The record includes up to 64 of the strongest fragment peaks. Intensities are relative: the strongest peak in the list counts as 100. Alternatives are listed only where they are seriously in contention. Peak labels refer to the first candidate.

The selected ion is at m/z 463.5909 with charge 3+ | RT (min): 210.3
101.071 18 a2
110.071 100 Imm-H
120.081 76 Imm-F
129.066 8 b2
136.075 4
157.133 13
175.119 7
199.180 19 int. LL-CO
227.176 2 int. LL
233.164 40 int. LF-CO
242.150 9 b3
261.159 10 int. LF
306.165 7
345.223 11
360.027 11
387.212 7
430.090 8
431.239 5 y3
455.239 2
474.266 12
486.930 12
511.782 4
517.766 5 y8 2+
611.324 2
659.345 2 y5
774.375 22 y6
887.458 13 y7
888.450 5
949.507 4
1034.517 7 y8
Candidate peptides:
1. GALLFLDLDHFK | 0.99
Modifications: none | Precursor mass error: +0.6 ppm | Share of listed intensity explained: 75% | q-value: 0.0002 | Source protein: PAS/PAC/GAF sensor-containing diguanylate cyclase/phosphodiesterase (PP_1983, Q88LF0) | Residues: 693-704 | Taxon: Pseudomonas putida | Measured neutral mass: 1387.751 Da

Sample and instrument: The sample under study is from Pseudomonas putida KT2440. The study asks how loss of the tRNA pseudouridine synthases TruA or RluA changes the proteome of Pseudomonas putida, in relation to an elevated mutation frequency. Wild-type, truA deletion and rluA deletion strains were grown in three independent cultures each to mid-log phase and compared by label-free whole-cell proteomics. The sample: strain: PaW85 (KT2440 isogenic); material: whole cells; genotype: rluA deletion; medium: M9 glucose + casamino acids; time: mid-log phase. Protease: trypsin. For these measurements the instrument was LTQ Orbitrap XL.